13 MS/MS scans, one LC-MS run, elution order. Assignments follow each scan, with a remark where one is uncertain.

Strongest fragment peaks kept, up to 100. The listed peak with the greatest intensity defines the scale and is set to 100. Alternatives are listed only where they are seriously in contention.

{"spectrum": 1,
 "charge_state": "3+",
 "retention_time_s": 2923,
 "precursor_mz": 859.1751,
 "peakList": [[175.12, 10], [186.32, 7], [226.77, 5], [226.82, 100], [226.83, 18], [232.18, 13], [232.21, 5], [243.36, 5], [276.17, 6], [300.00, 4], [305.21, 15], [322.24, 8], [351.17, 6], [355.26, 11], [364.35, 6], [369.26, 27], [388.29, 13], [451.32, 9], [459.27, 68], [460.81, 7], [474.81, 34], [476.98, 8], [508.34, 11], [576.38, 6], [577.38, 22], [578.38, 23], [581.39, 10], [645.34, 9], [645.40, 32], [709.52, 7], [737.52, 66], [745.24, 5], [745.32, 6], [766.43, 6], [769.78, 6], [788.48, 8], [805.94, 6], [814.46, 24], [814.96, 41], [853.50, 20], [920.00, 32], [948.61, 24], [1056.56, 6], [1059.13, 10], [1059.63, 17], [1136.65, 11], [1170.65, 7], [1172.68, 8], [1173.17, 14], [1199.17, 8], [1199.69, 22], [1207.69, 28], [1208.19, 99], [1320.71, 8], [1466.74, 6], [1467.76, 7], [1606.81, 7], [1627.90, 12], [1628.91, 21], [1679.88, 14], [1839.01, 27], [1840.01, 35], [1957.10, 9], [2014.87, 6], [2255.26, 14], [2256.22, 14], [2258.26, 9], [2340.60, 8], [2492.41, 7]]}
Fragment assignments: y1 at 175.12 | y4 at 459.27 | y6 at 645.34 | y9 at 1320.71 | y12 at 1627.90 | y12++ at 814.46 | y14 at 1839.01 | y14++ at 920.00 | b1 at 737.52 | b1++ at 369.26 | b3 at 948.61 | b3++ at 474.81 | b11++ at 1059.13 | y12-NH3++ at 805.94 | a1 at 709.52 | p-NH3+++ at 853.50 | whole tag at 305.21 | y12++ iso1 at 814.96 | b11++ iso1 at 1059.63 | y12 iso1 at 1628.91 | y14 iso1 at 1840.01
Candidate peptides:
1. (tmtpro)-K(tmtpro)PNPPIK(tmtpro)NEADNGLR (confidence 0.90)

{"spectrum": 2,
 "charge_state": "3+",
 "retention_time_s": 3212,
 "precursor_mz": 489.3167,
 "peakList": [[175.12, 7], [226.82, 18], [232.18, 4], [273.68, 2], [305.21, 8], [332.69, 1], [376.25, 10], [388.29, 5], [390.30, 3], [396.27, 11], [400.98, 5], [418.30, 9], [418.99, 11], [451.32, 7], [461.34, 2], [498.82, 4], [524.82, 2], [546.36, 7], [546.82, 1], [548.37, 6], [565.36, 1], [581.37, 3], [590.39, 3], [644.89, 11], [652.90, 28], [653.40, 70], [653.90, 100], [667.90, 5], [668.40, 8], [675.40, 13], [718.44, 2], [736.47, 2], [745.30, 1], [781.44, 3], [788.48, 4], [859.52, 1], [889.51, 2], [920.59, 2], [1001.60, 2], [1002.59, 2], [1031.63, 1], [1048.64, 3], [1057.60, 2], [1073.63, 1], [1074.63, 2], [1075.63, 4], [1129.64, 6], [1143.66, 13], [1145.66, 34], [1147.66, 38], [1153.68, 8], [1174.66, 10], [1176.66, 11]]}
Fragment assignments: y1 at 175.12 | y4++ at 396.27 | y6 at 1048.64 | y6++ at 524.82 | b1 at 418.30 | b2 at 546.36 | b3 at 675.40 | b4 at 788.48 | b5 at 859.52 | y2-NH3 at 590.39 | y6-NH3 at 1031.63 | a1 at 390.30 | whole tag at 305.21
Candidate peptides:
1. (tmtpro)-LQELAK(tmtpro)R (confidence 0.45)
2. (tmtpro)-IQELAK(tmtpro)R (confidence 0.45)

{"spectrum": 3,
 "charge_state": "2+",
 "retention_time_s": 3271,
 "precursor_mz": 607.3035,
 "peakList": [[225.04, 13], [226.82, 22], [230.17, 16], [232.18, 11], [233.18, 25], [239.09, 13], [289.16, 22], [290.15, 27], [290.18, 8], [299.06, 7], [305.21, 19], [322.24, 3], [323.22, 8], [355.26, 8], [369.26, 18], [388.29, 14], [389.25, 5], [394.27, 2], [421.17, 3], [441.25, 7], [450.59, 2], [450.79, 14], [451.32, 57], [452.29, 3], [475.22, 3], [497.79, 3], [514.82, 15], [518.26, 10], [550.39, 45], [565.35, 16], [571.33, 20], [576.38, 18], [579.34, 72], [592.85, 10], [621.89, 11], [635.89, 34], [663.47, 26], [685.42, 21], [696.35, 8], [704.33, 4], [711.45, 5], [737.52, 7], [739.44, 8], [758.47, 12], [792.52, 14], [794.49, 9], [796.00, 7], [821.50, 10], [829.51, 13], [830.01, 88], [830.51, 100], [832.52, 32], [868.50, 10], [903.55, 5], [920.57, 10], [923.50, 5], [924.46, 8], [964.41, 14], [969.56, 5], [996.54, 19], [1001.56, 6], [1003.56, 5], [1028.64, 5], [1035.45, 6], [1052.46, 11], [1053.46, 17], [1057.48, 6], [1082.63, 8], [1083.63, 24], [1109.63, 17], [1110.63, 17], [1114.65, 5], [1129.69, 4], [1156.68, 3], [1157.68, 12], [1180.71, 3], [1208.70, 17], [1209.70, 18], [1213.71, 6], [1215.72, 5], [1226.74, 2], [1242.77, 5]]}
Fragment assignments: y2 at 290.15 | y4 at 518.26 | b1 at 452.29 | b3 at 696.35 | b5 at 924.46 | whole tag at 305.21
Candidate peptides:
1. (tmtpro)-FEDLDDR (confidence 0.75)
2. none of these (confidence 0.25)

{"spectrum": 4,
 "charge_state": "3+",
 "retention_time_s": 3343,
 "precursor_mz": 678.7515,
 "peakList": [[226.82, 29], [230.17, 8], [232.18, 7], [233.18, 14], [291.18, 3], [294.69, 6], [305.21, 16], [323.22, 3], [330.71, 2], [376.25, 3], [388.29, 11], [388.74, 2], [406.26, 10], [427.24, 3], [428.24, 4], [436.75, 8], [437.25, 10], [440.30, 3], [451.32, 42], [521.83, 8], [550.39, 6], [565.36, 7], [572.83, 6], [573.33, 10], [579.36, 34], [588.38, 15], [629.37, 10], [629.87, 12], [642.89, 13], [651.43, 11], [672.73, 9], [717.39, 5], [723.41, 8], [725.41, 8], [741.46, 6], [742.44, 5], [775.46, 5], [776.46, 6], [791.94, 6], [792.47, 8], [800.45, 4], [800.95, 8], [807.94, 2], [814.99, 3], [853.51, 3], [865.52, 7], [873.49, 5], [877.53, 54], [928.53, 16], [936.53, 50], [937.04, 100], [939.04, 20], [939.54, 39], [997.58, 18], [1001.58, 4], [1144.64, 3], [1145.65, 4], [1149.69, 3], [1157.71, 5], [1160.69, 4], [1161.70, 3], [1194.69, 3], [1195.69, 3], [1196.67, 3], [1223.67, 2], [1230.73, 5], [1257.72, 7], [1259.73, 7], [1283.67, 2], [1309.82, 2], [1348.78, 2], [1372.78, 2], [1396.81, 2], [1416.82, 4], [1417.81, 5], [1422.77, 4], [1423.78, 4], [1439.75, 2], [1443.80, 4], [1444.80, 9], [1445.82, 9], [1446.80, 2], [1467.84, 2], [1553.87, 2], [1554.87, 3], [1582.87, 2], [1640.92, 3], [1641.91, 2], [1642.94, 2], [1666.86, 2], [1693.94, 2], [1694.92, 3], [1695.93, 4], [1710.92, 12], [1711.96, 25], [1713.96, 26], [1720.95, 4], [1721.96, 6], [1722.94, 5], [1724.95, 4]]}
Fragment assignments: y1 at 451.32 | y2 at 550.39 | y3 at 651.43 | y5 at 877.53 | y6 at 1309.82 | y8++ at 741.46 | y9++ at 814.99 | b1 at 406.26 | b4 at 725.41 | b5 at 1157.71 | b5++ at 579.36 | b9++ at 792.47 | b8-NH3 at 1467.84 | whole tag at 305.21
Candidate peptides:
1. (tmtpro)-TFTAK(tmtpro)PETVK(tmtpro) (confidence 0.99)

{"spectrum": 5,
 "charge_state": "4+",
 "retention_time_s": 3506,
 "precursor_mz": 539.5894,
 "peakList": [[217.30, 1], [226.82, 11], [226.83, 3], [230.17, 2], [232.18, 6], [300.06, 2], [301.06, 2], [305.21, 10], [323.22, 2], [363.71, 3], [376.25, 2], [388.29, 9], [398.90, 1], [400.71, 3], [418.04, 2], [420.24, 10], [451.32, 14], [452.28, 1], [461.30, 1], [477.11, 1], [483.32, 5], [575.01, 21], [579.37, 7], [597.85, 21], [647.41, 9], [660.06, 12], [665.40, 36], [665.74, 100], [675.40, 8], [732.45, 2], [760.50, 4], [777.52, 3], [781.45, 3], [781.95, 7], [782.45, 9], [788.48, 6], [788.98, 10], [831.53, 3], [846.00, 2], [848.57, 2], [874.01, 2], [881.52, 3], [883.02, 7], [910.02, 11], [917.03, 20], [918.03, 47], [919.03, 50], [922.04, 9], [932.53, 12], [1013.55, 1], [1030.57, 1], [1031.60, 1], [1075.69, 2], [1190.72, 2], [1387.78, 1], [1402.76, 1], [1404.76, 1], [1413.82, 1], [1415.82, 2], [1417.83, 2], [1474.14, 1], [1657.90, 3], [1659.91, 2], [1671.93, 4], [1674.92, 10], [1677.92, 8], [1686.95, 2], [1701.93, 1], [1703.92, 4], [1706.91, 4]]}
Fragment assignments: y1 at 451.32 | y4 at 777.52 | y5 at 848.57 | y7 at 1075.69 | y8 at 1190.72 | y10+++ at 579.37 | b1 at 420.24 | b3++ at 483.32 | b5++ at 597.85 | y3-NH3 at 647.41 | y4-NH3 at 760.50 | y5-NH3 at 831.53 | whole tag at 305.21
Candidate peptides:
1. (tmtpro)-DLK(tmtpro)DNIALGRK(tmtpro) (confidence 0.90)

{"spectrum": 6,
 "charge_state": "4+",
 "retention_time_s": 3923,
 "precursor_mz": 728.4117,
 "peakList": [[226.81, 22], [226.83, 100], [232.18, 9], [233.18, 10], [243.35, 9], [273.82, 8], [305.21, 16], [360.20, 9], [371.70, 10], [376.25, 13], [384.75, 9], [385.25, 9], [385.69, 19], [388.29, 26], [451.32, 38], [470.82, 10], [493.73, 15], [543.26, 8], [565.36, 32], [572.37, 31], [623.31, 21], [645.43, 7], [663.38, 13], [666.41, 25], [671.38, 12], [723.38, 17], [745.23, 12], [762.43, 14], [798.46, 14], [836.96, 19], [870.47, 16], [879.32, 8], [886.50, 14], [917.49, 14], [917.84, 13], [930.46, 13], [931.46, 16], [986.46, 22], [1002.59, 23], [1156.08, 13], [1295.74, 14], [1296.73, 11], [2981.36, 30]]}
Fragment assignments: y1 at 451.32 | y3++ at 470.82 | y7++ at 671.38 | y10++ at 836.96 | y11++ at 886.50 | b1 at 376.25 | b3 at 572.37 | b7 at 1002.59 | b10++ at 663.38 | whole tag at 305.21
Candidate peptides:
1. (tmtpro)-APVPVYAHVSMINGDDGK(tmtpro)K(tmtpro) (confidence 0.99)

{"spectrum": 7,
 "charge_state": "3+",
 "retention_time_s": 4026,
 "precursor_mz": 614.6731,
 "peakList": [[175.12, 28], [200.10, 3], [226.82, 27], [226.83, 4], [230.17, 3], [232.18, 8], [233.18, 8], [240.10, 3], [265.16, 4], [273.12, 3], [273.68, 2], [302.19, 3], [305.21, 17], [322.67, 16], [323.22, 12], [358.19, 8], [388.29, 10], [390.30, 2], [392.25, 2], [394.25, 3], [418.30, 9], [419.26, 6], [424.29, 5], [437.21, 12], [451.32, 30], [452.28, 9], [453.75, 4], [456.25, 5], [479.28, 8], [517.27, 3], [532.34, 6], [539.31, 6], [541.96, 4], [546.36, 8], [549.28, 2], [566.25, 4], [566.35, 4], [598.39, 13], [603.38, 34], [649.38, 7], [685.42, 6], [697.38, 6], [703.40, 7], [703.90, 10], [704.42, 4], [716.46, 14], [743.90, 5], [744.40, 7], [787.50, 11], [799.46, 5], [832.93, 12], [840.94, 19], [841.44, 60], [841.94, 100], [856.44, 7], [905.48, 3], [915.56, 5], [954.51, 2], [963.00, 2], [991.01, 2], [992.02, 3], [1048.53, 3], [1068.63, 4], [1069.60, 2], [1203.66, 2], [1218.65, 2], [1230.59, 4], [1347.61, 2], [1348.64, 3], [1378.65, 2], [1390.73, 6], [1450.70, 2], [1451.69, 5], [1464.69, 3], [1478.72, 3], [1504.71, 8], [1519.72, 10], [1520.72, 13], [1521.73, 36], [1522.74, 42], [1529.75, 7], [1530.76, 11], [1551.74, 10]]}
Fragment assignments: y1 at 175.12 | y3 at 437.21 | y4 at 566.25 | y9 at 1390.73 | b1 at 452.28 | b2 at 539.31 | b4 at 697.38 | b7++ at 703.40 | y2-NH3 at 273.12 | a1 at 424.29 | whole tag at 305.21 | b7++ iso1 at 703.90
Candidate peptides:
1. (tmtpro)-FSTGFK(tmtpro)EFDR (confidence 0.90)
Further peaks fit a co-eluting peptide: (tmtpro)-LQGIAQQNSFK(tmtpro)/3 at m/z 614.70, with y1 at 451.32 | b2 at 546.36 | y2 at 598.39 | b3 at 603.38 | y3 at 685.42 | b4 at 716.46 | b5 at 787.50 | y4 at 799.46 | b6 at 915.56

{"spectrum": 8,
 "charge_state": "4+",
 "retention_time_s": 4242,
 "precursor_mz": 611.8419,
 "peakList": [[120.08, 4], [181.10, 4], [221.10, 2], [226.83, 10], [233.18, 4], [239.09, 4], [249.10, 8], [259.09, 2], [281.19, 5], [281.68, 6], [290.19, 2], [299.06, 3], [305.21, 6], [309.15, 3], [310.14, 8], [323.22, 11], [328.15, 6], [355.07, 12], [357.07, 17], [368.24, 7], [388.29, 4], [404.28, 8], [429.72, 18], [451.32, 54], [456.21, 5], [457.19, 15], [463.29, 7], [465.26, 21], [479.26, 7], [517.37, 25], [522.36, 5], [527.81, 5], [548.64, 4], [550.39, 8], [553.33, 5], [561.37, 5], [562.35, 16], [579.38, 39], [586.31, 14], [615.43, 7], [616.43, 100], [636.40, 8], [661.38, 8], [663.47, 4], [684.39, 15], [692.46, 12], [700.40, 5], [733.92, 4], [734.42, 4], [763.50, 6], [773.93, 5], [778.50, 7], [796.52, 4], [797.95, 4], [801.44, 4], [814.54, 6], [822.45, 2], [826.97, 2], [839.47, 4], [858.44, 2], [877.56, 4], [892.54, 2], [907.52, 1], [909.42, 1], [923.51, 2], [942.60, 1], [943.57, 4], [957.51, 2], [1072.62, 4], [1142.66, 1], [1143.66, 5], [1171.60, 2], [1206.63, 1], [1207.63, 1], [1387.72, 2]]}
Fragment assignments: y1 at 451.32 | y3++ at 368.24 | y9++ at 661.38 | y11++ at 773.93 | y12++ at 822.45 | y12+++ at 548.64 | b2 at 553.33 | b3 at 700.40 | b4 at 801.44 | imm F at 120.08 | whole tag at 305.21
Candidate peptides:
1. (tmtpro)-FTFTPPQGVTVDDQRK(tmtpro) (confidence 0.70)
2. (tmtpro)-FTFTPPQGVTVDDRQK(tmtpro) (confidence 0.20)

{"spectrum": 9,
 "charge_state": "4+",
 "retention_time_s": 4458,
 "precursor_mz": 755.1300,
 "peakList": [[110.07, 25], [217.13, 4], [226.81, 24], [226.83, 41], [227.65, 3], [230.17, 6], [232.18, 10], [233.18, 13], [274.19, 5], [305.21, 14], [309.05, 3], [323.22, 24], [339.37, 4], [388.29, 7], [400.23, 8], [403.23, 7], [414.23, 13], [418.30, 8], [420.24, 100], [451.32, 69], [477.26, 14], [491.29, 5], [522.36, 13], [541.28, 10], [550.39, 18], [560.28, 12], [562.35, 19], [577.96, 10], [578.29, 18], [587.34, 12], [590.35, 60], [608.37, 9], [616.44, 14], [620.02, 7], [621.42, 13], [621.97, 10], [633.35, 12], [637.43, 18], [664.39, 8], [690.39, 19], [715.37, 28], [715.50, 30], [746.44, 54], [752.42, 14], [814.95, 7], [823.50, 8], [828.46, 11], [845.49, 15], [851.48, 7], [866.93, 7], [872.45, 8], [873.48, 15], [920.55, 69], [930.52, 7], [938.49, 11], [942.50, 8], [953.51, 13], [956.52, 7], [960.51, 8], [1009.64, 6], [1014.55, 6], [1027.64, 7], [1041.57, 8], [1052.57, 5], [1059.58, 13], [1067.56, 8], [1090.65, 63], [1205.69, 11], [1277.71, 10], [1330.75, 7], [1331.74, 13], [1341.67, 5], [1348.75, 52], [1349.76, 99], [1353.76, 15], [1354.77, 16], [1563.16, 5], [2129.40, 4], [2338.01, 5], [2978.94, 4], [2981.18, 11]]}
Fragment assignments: y2 at 274.19 | y3 at 403.23 | y7 at 715.37 | y8 at 828.46 | y9 at 956.52 | b1 at 491.29 | b3 at 690.39 | b4++ at 414.23 | b6++ at 560.28 | b11+++ at 577.96 | imm H at 110.07 | whole tag at 305.21 | b11+++ iso1 at 578.29
Candidate peptides:
1. (tmtpro)-WAQHYEFLSHQMAQQLGGPTEVR (confidence 0.90)
Further peaks fit a co-eluting peptide: (tmtpro)-DGLPWSVK(tmtpro)/2 at m/z 755.45, with y1 at 451.32 | b2 at 477.26 | y2 at 550.39 | b3 at 590.35 | y4 at 823.50 | b5 at 873.48 | y5 at 920.55 | b6 at 960.51 | b7 at 1059.58 | y7 at 1090.65

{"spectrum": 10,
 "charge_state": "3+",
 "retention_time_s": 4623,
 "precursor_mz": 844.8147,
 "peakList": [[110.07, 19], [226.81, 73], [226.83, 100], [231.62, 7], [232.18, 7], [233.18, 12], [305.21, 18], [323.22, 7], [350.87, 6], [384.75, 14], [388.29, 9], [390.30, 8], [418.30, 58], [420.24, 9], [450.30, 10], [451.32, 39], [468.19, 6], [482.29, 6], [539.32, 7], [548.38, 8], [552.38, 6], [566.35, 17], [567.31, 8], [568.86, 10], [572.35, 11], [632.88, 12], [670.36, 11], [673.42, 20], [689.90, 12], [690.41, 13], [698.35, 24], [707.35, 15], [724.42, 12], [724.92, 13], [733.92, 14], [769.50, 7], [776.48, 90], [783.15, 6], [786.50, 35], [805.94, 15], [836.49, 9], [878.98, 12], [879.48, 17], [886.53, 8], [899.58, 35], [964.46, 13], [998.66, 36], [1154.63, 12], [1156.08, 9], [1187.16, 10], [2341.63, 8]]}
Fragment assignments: y1 at 451.32 | y2 at 566.35 | y4 at 776.48 | y7 at 1154.63 | b1 at 418.30 | b4 at 673.42 | b5 at 786.50 | b6 at 899.58 | b7 at 998.66 | b9++ at 632.88 | b10++ at 689.90 | b13++ at 878.98 | y5-H2O at 886.53 | b11-H2O++ at 724.42 | b12-H2O++ at 805.94 | a1 at 390.30 | internal PASIL at 482.29 | imm H at 110.07 | whole tag at 305.21 | b10++ iso1 at 690.41 | b11-H2O++ iso1 at 724.92 | b13++ iso1 at 879.48
Candidate peptides:
1. (tmtpro)-LPASILVHENSYQPLDK(tmtpro) (confidence 0.99)

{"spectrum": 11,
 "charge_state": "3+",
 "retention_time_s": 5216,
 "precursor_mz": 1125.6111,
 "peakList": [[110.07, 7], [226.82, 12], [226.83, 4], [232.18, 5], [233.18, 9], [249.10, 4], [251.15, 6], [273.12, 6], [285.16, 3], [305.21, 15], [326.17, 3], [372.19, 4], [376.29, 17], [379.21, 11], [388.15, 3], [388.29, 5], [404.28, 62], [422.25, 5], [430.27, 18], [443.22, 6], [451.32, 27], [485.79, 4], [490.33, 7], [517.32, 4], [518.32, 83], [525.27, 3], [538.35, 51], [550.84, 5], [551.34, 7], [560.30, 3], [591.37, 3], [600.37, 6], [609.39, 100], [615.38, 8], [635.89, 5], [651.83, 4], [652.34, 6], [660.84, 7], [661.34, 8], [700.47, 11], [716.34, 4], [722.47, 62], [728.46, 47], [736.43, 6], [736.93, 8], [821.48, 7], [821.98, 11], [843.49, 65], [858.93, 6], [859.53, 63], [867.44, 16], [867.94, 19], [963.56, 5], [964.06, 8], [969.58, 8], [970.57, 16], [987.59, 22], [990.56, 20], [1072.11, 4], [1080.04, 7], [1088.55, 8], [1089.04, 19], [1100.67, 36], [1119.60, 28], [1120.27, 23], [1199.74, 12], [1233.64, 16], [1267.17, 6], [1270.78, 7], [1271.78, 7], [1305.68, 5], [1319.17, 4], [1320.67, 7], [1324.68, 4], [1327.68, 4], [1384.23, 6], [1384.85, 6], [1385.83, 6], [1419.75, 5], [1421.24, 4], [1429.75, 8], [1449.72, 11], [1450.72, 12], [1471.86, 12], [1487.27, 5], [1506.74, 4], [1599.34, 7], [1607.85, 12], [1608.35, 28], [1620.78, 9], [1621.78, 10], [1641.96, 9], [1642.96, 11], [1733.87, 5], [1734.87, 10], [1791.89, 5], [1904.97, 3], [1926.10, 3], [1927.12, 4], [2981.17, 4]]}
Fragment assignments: y1 at 451.32 | y2 at 538.35 | y3 at 609.39 | y4 at 722.47 | y5 at 859.53 | y5++ at 430.27 | y6 at 987.59 | y7 at 1100.67 | y7++ at 550.84 | y8 at 1199.74 | y8++ at 600.37 | y9 at 1270.78 | y9++ at 635.89 | y11 at 1471.86 | y11++ at 736.43 | y13 at 1641.96 | y13++ at 821.48 | y16 at 1926.10 | y16++ at 963.56 | b1 at 404.28 | b2 at 518.32 | b3 at 615.38 | b4 at 728.46 | b5 at 843.49 | b6 at 990.56 | b7 at 1119.60 | b8 at 1233.64 | b9 at 1320.67 | b10 at 1449.72 | b11 at 1506.74 | b12 at 1620.78 | b13 at 1733.87 | y3-H2O at 591.37 | y6-H2O at 969.58 | y6-NH3 at 970.57 | y6-NH3++ at 485.79 | a1 at 376.29 | a2 at 490.33 | a4 at 700.47 | internal HL at 251.15 | internal SNA at 273.12 | internal GNL at 285.16 | internal PID at 326.17 | internal GLSN at 372.19 | internal LQH at 379.21 | internal NSEG at 388.15 | imm H at 110.07 | whole tag at 305.21 | y7++ iso1 at 551.34 | y11++ iso1 at 736.93 | y13++ iso1 at 821.98 | y16++ iso1 at 964.06 | y9 iso1 at 1271.78 | b10 iso1 at 1450.72 | b12 iso1 at 1621.78 | y13 iso1 at 1642.96 | b13 iso1 at 1734.87
Candidate peptides:
1. (tmtpro)-VNPIDFENSEGNLGLSNAVLQHLASK(tmtpro) (confidence 0.99)

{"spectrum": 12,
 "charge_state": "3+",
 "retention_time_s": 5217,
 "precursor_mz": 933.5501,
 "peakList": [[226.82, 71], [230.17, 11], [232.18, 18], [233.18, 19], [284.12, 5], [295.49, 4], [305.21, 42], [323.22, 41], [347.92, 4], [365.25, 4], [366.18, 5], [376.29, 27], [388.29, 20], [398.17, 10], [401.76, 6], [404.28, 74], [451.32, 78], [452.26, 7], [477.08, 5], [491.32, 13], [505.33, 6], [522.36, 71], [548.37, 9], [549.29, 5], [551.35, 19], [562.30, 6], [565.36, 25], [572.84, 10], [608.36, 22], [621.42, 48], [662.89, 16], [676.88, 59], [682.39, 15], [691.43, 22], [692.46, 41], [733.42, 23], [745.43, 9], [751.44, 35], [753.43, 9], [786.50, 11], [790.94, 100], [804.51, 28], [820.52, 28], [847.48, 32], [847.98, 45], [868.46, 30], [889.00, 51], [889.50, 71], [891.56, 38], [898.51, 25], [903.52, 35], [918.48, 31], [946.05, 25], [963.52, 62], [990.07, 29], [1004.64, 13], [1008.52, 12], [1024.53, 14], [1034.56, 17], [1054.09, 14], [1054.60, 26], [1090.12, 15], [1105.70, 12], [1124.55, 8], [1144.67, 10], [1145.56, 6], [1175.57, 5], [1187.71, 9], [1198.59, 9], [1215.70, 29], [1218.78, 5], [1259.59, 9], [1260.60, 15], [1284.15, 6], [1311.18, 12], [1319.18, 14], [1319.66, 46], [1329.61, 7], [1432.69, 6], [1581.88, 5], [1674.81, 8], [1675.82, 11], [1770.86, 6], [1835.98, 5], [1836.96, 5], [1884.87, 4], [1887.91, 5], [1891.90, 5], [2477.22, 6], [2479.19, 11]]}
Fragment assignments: y1 at 451.32 | y2 at 522.36 | y3 at 621.42 | y4 at 692.46 | y5 at 820.52 | y6 at 891.56 | y7 at 1004.64 | y8 at 1105.70 | y9 at 1218.78 | b5 at 903.52 | b5++ at 452.26 | b7 at 1144.67 | b7++ at 572.84 | b8 at 1215.70 | b8++ at 608.36 | b9++ at 676.88 | b10++ at 733.42 | b11++ at 790.94 | b12++ at 847.48 | b15++ at 990.07 | b16++ at 1054.09 | y2-NH3 at 505.33 | b13-H2O++ at 889.00 | b13-NH3++ at 889.50 | a8 at 1187.71 | internal HID at 366.18 | whole tag at 305.21 | b12++ iso1 at 847.98 | b16++ iso1 at 1054.60
Candidate peptides:
1. (tmtpro)-ERVVDQLAHIDLTLAQAVAK(tmtpro) (confidence 0.99)

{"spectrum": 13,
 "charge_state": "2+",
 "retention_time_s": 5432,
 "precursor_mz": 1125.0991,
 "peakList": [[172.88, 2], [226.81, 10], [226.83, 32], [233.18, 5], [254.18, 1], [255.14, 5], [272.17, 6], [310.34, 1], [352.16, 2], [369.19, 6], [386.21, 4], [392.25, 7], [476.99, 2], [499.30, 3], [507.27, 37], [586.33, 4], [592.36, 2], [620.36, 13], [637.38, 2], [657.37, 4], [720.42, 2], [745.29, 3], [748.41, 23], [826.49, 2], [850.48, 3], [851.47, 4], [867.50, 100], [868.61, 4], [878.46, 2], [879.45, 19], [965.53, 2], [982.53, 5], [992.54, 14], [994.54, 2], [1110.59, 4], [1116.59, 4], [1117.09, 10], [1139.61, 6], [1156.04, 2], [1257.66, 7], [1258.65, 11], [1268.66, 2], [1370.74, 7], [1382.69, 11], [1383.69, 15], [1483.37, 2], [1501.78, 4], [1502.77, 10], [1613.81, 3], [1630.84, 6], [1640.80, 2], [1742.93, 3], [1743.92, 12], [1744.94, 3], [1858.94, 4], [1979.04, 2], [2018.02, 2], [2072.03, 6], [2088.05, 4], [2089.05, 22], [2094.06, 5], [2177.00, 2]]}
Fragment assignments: y2 at 272.17 | y3 at 386.21 | y4 at 499.30 | y5 at 586.33 | y6 at 657.37 | y8 at 867.50 | y9 at 982.53 | y10 at 1110.59 | y11 at 1257.66 | y12 at 1370.74 | y13 at 1501.78 | y15 at 1742.93 | b1 at 392.25 | b2 at 507.27 | b3 at 620.36 | b4 at 748.41 | b5 at 879.45 | b6 at 992.54 | b7 at 1139.61 | b9 at 1382.69 | y2-NH3 at 255.14 | y3-NH3 at 369.19 | y8-NH3 at 850.48 | a3 at 592.36 | a4 at 720.42 | p-NH3++ at 1116.59 | p-NH3++ iso1 at 1117.09 | b9 iso1 at 1383.69
Candidate peptides:
1. (tmtpro)-SDIQMIFQDPLASLNPR (confidence 0.99)

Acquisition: Digest: trypsin. Instrument: Orbitrap Fusion Lumos.